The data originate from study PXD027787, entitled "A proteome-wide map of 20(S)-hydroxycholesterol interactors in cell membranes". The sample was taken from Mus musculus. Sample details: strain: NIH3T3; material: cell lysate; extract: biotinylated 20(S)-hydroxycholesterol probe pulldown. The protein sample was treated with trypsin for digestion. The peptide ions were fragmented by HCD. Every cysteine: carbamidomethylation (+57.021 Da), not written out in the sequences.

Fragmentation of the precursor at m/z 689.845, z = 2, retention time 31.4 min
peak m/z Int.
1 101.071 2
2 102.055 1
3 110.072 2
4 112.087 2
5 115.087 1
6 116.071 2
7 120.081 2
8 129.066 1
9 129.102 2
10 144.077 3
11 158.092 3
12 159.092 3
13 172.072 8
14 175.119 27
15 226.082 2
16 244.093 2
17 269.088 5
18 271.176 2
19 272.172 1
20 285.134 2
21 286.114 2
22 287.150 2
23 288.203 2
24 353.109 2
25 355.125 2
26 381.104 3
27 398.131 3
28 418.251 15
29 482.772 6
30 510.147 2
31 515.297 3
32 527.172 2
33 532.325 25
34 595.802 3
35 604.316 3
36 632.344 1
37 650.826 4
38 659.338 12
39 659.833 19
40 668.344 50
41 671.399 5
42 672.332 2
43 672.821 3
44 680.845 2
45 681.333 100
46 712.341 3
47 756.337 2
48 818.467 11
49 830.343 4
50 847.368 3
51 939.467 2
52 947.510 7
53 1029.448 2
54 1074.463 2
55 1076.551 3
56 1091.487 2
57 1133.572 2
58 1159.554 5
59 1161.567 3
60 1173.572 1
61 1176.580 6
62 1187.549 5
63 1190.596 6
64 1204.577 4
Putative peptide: [+43.0058]-QNEEFRPFIR (more likely than not, 80%); or something unlisted (less likely, 20%)
Precursor neutral mass: 1377.675 Da
Fragment assignments: 101.071 (Imm-Q) | 102.055 (Imm-E) | 112.087 (Imm-R-NH3) | 120.081 (Imm-F) | 144.077 (a1) | 158.092 (y1-NH3) | 172.072 (b1) | 175.119 (y1) | 226.082 (internal-NE-H2O) | 244.093 (internal-NE) | 269.088 (b2-NH3) | 271.176 (y2-NH3) | 286.114 (b2) | 288.203 (y2) | 398.131 (b3-NH3) | 418.251 (y6 2+) | 482.772 (y7 2+) | 515.297 (y4-NH3) | 527.172 (b4-NH3) | 532.325 (y4) | 595.802 (y9-NH3 2+) | 604.316 (y9 2+) | 671.399 (y5-NH3) | 680.845 (p-H2O 2+) | 681.333 (p-NH3 2+) | 818.467 (y6-NH3) | 830.343 (b6-NH3) | 847.368 (b6) | 947.510 (y7-NH3) | 1074.463 (b8-NH3) | 1076.551 (y8-NH3) | 1091.487 (b8) | 1176.580 (a9) | 1187.549 (b9-NH3) | 1190.596 (y9-NH3) | 1204.577 (b9)